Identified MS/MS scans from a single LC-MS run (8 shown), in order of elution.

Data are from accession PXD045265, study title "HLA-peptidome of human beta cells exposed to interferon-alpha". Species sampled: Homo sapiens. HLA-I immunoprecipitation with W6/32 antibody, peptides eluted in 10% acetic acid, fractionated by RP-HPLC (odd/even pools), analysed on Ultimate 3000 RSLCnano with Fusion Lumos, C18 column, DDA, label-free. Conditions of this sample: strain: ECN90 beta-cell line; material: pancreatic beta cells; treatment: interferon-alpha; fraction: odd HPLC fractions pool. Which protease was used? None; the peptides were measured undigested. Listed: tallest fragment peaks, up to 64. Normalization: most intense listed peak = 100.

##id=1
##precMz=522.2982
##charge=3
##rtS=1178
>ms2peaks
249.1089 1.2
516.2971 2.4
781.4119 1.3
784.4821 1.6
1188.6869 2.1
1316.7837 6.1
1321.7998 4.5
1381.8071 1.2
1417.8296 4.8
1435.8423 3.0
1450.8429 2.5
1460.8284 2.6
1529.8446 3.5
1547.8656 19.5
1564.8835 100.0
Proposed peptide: NEKRKKFEKKTE
Match confidence: 99%
Monoisotopic mass: 1563.8733 Da
Identified fragments:
249.1089  y2
781.4119  y6
1321.7998  y10
1450.8429  y11
784.4821  b6
1188.6869  b9
1316.7837  b10
1417.8296  b11
516.2971  precursor-H2O 3+
1564.8835  precursor

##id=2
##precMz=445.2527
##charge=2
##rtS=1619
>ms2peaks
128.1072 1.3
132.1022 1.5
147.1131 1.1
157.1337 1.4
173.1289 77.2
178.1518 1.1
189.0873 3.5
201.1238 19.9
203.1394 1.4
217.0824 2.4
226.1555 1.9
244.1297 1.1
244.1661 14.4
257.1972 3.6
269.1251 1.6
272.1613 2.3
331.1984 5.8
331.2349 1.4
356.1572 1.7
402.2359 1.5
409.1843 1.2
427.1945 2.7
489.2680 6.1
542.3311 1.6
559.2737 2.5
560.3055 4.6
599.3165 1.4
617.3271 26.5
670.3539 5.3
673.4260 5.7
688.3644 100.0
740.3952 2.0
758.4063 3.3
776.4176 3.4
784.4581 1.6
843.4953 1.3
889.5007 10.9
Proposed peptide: SEDKVKAI
Match confidence: 90%
Monoisotopic mass: 888.4916 Da
Identified fragments:
132.1022  y1
203.1394  y2
331.2349  y3
673.4260  y6
217.0824  b2
559.2737  b5
758.4063  b7
784.4581  y7-H2O
740.3952  b7-H2O
189.0873  a2
889.5007  precursor

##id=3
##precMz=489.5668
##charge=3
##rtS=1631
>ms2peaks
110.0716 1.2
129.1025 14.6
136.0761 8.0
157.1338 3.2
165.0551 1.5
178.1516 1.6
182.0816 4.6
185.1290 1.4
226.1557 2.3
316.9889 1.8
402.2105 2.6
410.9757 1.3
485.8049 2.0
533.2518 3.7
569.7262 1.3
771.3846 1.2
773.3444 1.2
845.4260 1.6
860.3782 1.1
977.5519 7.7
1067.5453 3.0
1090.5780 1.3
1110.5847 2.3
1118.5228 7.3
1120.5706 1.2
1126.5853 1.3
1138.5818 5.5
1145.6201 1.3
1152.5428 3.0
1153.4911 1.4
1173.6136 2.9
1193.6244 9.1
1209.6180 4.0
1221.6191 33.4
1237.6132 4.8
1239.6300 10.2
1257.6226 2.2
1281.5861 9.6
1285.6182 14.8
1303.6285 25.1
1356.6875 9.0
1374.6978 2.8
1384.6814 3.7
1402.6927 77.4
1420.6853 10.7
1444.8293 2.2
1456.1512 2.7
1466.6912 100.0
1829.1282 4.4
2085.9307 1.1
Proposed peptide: SRSAMYSRKAM[+15.9949]Y
Match confidence: 90%
Monoisotopic mass: 1465.6806 Da
Identified fragments:
182.0816  y1
771.3846  y6
402.2105  b4
533.2518  b5
1067.5453  b9
1138.5818  b10
1285.6182  b11
1118.5228  y9-H2O
1120.5706  b10-H2O
1221.6191  b11-CH4SO
1110.5847  a10
1257.6226  a11
1466.6912  precursor
136.0761  Imm-Y

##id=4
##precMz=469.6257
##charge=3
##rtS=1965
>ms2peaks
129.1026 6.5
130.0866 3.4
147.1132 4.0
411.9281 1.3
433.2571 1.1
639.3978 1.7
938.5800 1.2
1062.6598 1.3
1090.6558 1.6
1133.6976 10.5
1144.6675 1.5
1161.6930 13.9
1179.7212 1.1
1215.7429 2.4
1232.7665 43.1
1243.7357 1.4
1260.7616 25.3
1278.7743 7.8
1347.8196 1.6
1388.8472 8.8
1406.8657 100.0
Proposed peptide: RLYPLRKYAVK
Match confidence: 90%
Monoisotopic mass: 1405.8558 Da
Identified fragments:
147.1132  y1
433.2571  b3
1090.6558  b8
1161.6930  b9
1260.7616  b10
129.1026  y1-H2O
130.0866  y1-NH3
1144.6675  b9-NH3
1243.7357  b10-NH3
1062.6598  a8
1133.6976  a9
1232.7665  a10
1406.8657  precursor

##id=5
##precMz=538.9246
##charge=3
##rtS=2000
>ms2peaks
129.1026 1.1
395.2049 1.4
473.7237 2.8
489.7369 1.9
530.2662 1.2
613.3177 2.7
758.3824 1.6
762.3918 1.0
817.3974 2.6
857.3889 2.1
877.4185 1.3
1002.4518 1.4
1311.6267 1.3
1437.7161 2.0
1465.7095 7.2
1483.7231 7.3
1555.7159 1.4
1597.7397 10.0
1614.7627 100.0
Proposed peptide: RNRADEDARMIHM
Match confidence: 90%
Monoisotopic mass: 1613.7515 Da
Identified fragments:
758.3824  y6
1002.4518  y8
613.3177  b5
857.3889  b7
1465.7095  b12
1311.6267  b11-NH3
1437.7161  a12
1614.7627  precursor

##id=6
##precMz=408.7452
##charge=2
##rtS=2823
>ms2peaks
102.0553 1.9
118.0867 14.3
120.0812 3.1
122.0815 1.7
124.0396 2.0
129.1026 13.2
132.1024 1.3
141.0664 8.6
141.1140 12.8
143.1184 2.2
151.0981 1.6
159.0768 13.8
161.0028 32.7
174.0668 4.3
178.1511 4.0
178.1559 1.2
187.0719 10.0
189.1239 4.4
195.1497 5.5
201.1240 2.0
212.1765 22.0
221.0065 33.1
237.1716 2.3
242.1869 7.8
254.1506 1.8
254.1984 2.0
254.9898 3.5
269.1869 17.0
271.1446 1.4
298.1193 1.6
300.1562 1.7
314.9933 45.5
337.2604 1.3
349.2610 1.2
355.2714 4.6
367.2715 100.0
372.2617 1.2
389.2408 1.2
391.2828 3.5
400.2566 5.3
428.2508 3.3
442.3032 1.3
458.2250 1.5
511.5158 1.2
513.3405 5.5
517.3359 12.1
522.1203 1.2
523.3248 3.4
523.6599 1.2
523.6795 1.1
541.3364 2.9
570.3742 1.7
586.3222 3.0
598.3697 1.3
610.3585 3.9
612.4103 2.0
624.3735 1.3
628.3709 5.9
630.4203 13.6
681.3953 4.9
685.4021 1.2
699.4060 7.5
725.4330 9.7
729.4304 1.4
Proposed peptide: GELKISAV
Match confidence: 99%
Monoisotopic mass: 815.4753 Da
Identified fragments:
118.0867  y1
189.1239  y2
389.2408  y4
517.3359  y5
630.4203  y6
187.0719  b2
300.1562  b3
428.2508  b4
541.3364  b5
628.3709  b6
699.4060  b7
612.4103  y6-H2O
523.3248  b5-H2O
610.3585  b6-H2O
681.3953  b7-H2O
159.0768  a2
400.2566  a4
513.3405  a5
355.2714  internal LKI
442.3032  internal LKIS
102.0553  Imm-E

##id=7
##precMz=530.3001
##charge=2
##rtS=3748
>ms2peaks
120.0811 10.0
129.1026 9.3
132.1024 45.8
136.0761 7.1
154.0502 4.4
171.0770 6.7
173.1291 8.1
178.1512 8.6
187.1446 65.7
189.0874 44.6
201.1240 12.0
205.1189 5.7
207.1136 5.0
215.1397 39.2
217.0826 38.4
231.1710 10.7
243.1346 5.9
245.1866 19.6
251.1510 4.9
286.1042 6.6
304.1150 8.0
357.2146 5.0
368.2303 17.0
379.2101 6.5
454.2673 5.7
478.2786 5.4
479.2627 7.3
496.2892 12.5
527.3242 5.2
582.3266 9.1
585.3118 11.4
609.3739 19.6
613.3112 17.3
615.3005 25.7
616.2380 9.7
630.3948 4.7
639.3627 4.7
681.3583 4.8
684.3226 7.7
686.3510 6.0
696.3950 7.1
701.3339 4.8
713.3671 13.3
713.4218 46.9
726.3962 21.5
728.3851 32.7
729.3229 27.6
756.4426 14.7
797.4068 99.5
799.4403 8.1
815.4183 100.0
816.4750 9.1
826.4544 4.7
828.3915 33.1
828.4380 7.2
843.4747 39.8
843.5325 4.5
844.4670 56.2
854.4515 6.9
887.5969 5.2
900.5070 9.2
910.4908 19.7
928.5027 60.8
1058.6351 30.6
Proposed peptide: KEVEEISLL
Match confidence: 99%
Monoisotopic mass: 1058.5859 Da
Identified fragments:
132.1024  y1
245.1866  y2
357.2146  b3
615.3005  b5
728.3851  b6
815.4183  b7
928.5027  b8
797.4068  b7-H2O
910.4908  b8-H2O
900.5070  a8
Another precursor seems to contribute: SESFIQHIV/2 at m/z 530.28, with b2 217.0826, y2 231.1710, b3 304.1150, y3 368.2303, y4 496.2892, y5 609.3739, y6 756.4426, y7 843.4747

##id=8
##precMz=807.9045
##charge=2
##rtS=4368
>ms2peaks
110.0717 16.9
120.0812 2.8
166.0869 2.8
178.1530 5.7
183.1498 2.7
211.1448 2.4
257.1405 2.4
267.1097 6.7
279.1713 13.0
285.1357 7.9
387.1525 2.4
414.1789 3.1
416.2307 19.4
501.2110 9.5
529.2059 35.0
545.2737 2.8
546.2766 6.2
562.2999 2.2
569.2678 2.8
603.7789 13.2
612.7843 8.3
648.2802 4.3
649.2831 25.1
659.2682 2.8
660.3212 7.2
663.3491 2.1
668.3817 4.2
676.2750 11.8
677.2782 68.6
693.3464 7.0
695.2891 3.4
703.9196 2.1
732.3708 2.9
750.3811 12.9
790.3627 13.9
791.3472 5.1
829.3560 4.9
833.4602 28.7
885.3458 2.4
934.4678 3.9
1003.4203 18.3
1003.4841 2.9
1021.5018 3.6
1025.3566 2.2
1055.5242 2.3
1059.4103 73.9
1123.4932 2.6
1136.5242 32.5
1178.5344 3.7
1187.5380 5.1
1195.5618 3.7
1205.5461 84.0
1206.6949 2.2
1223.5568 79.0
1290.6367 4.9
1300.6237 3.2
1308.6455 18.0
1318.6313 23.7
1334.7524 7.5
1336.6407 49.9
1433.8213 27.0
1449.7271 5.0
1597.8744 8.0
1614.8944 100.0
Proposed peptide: PLVDHTSPSSDSLLF
Match confidence: 99%
Monoisotopic mass: 1613.7937 Da
Identified fragments:
166.0869  y1
279.1713  y2
211.1448  b2
562.2999  b5
663.3491  b6
750.3811  b7
934.4678  b9
1021.5018  b10
1136.5242  b11
1223.5568  b12
1336.6407  b13
1449.7271  b14
732.3708  b7-H2O
1003.4841  b10-H2O
1205.5461  b12-H2O
1318.6313  b13-H2O
183.1498  a2
1195.5618  a12
1308.6455  a13
387.1525  internal PSSD
110.0717  Imm-H
120.0812  Imm-F